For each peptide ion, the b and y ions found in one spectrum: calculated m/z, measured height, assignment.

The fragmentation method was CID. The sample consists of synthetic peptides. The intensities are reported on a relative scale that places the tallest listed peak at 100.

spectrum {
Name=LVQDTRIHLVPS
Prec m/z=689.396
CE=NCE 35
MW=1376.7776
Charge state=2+
[203.10] 6 (y(2))
[302.17] 2 (y(3))
[482.27] 19 (b(8)(2+))
[538.81] 55 (b(9)(2+))
[552.31] 2 (y(5))
[583.32] 2 (y(10)(2+))
[588.35] 100 (b(10)(2+))
[632.85] 2 (y(11)(2+))
[636.87] 5 (b(11)(2+))
[713.39] 1 (b(6))
[826.48] 5 (b(7))
[922.55] 2 (y(8))
[963.54] 7 (b(8))
[1037.57] 1 (y(9))
[1076.62] 8 (b(9))
[1175.69] 48 (b(10))
}

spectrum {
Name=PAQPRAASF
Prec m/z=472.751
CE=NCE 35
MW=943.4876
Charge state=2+
[166.09] 15 (y(1))
[169.10] 6 (b(2))
[253.12] 15 (y(2))
[297.16] 7 (b(3))
[311.18] 3 (b(6)(2+))
[346.70] 4 (b(7)(2+))
[388.71] 6 (y(7)(2+))
[390.21] 16 (b(8)(2+))
[395.19] 2 (y(4))
[424.22] 1 (y(8)(2+))
[550.31] 2 (b(5))
[551.29] 3 (y(5))
[621.35] 3 (b(6))
[648.35] 100 (y(6))
[692.38] 17 (b(7))
[776.40] 28 (y(7))
[779.42] 12 (b(8))
}

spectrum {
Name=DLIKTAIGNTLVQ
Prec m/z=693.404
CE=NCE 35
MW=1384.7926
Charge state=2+
[229.12] 5 (b(2))
[246.14] 17 (y(2))
[342.20] 9 (b(3))
[359.23] 3 (y(3))
[460.28] 13 (y(4))
[470.30] 3 (b(4))
[514.29] 5 (b(10)(2+))
[571.34] 23 (b(5))
[574.32] 4 (y(5))
[579.35] 14 (y(11)(2+))
[620.37] 35 (b(12)(2+))
[631.34] 79 (y(6))
[642.38] 25 (b(6))
[744.43] 27 (y(7))
[755.47] 100 (b(7))
[812.49] 6 (b(8))
[815.46] 6 (y(8))
[916.51] 16 (y(9))
[926.53] 19 (b(9))
[1027.58] 13 (b(10))
[1044.60] 13 (y(10))
[1140.66] 42 (b(11))
[1239.73] 78 (b(12))
}